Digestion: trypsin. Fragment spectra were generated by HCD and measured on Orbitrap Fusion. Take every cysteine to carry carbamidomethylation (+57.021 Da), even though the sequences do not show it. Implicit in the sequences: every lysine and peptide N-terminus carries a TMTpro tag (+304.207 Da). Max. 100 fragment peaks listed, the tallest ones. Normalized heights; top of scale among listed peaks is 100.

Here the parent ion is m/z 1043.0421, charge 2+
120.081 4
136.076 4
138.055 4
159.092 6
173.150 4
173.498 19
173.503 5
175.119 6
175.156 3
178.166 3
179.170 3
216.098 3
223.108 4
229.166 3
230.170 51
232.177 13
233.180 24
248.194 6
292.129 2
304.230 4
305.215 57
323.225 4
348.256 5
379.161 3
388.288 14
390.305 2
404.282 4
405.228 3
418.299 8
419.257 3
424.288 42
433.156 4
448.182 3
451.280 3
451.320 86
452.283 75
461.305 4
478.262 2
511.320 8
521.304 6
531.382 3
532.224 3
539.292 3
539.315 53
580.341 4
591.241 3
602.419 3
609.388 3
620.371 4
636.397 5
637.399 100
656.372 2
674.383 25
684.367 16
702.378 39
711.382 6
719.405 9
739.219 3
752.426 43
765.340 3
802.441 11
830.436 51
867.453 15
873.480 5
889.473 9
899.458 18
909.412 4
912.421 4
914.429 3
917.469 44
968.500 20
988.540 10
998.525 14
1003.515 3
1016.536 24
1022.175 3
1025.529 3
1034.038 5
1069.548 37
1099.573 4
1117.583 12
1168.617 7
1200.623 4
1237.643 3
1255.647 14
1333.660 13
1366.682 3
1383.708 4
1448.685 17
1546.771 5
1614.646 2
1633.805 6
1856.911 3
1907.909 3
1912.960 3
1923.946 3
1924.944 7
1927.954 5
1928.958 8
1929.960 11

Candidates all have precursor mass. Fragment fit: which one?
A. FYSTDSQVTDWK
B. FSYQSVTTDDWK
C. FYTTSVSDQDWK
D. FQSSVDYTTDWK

Answer: B

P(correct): 0.99
Identified fragments:
Imm-F: 120.081
Imm-Y: 136.076
Imm-W: 159.092
internal QS: 216.098
internal YQ: 292.129
tag ion: 305.215
internal SYQ: 379.161
a1: 424.288
internal TTDD: 433.156
y1: 451.320
b1: 452.283
a2: 511.320
b2-H2O: 521.304
b2: 539.315
y2-NH3: 620.371
y2: 637.399
a3: 674.383
b3-H2O: 684.367
b3: 702.378
y3: 752.426
a4: 802.441
b4: 830.436
y4: 867.453
a5: 889.473
b5-H2O: 899.458
b5: 917.469
y5: 968.500
a6: 988.540
b6-H2O: 998.525
b6: 1016.536
parent-H2O^2: 1034.038
y6: 1069.548
b7-H2O: 1099.573
b7: 1117.583
y7: 1168.617
b8-H2O: 1200.623
y8-H2O: 1237.643
y8: 1255.647
b9: 1333.660
y9-NH3: 1366.682
y9: 1383.708
b10: 1448.685
y10: 1546.771
y11: 1633.805